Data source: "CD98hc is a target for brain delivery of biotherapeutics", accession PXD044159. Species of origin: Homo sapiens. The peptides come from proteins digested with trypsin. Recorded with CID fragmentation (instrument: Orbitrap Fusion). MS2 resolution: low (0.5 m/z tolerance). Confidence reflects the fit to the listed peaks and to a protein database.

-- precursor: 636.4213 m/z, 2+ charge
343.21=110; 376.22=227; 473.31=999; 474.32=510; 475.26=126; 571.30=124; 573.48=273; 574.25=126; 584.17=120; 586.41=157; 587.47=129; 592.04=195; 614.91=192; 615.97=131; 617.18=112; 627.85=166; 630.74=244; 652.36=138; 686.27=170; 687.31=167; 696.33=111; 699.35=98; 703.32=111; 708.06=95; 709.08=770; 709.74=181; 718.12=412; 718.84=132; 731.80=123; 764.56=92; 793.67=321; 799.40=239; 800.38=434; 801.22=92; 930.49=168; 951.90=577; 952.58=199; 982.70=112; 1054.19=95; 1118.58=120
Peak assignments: 343.21 -> b1; 376.22 -> y1; 473.31 -> y2; 573.48 -> b3; 586.41 -> y3; 686.27 -> b4; 699.35 -> y4; 799.40 -> b5
Suggested sequence: [TMT6plex]-LTEIIPK[TMT6plex] [0.98]
Elemental formula: C54[13C]8H108N10[15N]2O15 | Precursor mass error: +1.1 ppm | Share of listed intensity explained: 26% | Backbone bonds with an ion: 5 of 6 | Protein match: Integrin beta-2 (ITGB2, P05107) | Species: Homo sapiens | Order not fixed by the main ion series: T2-E3